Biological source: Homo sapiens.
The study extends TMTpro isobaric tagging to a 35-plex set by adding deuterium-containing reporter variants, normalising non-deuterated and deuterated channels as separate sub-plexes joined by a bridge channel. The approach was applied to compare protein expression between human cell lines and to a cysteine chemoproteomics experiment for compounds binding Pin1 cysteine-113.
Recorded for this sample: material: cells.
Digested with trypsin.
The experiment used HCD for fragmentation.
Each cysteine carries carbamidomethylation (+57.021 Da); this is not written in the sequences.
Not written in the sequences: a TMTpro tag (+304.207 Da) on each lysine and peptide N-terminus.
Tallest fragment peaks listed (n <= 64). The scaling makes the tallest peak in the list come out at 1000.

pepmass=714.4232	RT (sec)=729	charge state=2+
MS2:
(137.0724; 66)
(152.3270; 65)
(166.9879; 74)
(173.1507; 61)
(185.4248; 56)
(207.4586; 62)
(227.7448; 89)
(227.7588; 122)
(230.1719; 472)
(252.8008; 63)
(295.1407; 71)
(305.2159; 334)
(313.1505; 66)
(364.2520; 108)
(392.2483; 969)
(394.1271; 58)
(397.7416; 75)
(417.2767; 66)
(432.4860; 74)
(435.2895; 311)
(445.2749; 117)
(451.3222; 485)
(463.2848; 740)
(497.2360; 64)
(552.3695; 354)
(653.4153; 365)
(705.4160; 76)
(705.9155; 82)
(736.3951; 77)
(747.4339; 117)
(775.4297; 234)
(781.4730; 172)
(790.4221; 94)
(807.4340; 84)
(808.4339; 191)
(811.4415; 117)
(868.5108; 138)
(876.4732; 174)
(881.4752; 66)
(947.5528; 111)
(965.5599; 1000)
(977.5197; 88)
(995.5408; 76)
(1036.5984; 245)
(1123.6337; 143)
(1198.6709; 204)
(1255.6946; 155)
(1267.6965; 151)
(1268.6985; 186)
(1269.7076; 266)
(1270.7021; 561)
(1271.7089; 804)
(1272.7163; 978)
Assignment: SAPSQTTK, near certain
PTMs: only the fixed ones
Precursor error: +2.9 ppm
Protein: E3 ubiquitin-protein ligase Praja-1 (PJA1, Q8NG27)
Order taken from the database: none
Fragment ions: 451.3222 y1; 552.3695 y2; 653.4153 y3; 781.4730 y4; 868.5108 y5; 965.5599 y6; 1036.5984 y7; 392.2483 b1; 463.2848 b2; 775.4297 b5; 876.4732 b6; 977.5197 b7; 947.5528 y6-H2O; 445.2749 b2-H2O; 364.2520 a1; 435.2895 a2; 747.4339 a5; 705.4160 precursor-H2O++; 705.9155 precursor-NH3++; 295.1407 internal-PSQ-H2O; 313.1505 internal-PSQ; 305.2159 cleaved tag